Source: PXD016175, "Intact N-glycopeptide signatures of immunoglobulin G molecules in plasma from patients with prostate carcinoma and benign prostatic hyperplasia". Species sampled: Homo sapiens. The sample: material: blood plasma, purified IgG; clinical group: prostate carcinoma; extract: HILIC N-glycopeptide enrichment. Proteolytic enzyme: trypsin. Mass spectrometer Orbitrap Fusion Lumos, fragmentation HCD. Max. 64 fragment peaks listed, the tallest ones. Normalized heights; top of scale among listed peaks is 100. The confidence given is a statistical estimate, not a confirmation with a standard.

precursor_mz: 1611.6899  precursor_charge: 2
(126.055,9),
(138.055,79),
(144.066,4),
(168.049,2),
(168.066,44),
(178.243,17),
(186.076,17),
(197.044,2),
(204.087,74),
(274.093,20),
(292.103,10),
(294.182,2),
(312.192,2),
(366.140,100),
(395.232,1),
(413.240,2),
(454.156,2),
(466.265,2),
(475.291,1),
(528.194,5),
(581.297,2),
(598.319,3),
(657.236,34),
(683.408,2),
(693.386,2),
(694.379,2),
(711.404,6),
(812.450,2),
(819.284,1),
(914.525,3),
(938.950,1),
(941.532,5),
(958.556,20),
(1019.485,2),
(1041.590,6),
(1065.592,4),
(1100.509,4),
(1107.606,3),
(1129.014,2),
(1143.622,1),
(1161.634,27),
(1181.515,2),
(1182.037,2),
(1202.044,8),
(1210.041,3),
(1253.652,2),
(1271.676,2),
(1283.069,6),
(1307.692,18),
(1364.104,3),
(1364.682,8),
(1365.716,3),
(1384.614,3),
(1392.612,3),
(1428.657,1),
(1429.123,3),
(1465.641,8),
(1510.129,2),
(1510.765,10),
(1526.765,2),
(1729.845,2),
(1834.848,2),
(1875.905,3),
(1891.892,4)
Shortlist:
1) TPLTAN[Glycan:HexNAc5Hex5Fuc1NeuAc1]ITK at M+1 0.90
Modifications: an N-glycan of composition HexNAc5Hex5Fuc1NeuAc1 on N6
Elemental formula: C129H217N17O76
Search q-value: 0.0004
Precursor neutral mass: 3221.365 Da (M+1 peak)
Order not fixed by the main ion series: T1-L3
Annotation:
oxonium HexNAc fragment 138.055
oxonium HexNAc fragment 144.066
oxonium HexNAc-2H2O 168.066
oxonium HexNAc-H2O 186.076
oxonium HexNAc 204.087
oxonium NeuAc-H2O 274.093
oxonium NeuAc 292.103
b3-H2O 294.182
b3 312.192
oxonium HexHexNAc 366.140
b4-H2O 395.232
b4 413.240
b5-H2O 466.265
y4 475.291
oxonium Hex2HexNAc 528.194
b6-NH3 581.297
b6 598.319
oxonium HexHexNAcNeuAc 657.236
a7 683.408
b7-H2O 693.386
b7-NH3 694.379
b7 711.404
b8 812.450
Y0 958.556
Y1 1161.634
Y1+Fuc 1307.692
Y2+Fuc 1510.765
Y3 1526.765